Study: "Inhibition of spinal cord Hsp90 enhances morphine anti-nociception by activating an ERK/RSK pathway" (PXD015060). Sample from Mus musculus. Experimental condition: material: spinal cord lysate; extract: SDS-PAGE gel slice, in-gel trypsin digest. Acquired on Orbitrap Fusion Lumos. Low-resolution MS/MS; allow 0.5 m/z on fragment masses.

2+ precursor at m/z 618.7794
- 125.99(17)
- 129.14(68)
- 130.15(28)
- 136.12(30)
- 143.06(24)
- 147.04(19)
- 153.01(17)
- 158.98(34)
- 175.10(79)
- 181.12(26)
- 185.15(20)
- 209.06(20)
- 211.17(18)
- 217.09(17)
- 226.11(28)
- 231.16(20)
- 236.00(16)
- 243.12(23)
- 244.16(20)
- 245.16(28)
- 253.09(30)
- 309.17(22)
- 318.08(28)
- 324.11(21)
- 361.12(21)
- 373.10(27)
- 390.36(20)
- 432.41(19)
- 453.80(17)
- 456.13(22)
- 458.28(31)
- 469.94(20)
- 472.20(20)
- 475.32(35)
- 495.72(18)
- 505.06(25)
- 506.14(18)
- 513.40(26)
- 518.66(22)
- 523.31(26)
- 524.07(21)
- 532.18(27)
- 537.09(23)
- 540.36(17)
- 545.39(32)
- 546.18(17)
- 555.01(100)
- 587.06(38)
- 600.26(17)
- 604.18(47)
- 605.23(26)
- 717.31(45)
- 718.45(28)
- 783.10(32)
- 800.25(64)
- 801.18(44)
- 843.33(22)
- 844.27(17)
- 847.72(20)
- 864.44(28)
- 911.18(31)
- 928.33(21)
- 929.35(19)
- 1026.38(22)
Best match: M(+15.99)PQM(+15.99)IENWR 99%
Modifications: oxidation on M1 and oxidation on M4
Monoisotopic mass: 1235.5427 Da
Mass error: +1.2 ppm
Backbone bonds with an ion: 8 of 8
Protein: Large ribosomal subunit protein mL64 (Gadd45gip1, Q9CR59)
Residues: 128-136
Measured neutral mass: 1235.544 Da
Stretches of unproven order: none
Labelled peaks: 158.98 is imm. W | 175.10 is y(1)+ | 217.09 is a(2)+ | 245.16 is b(2)+ | 361.12 is y(2)+ | 373.10 is b(3)+ | 475.32 is y(3)+ | 545.39 is y(8)++ | 604.18 is y(4)+ | 717.31 is y(5)+ | 864.44 is y(6)+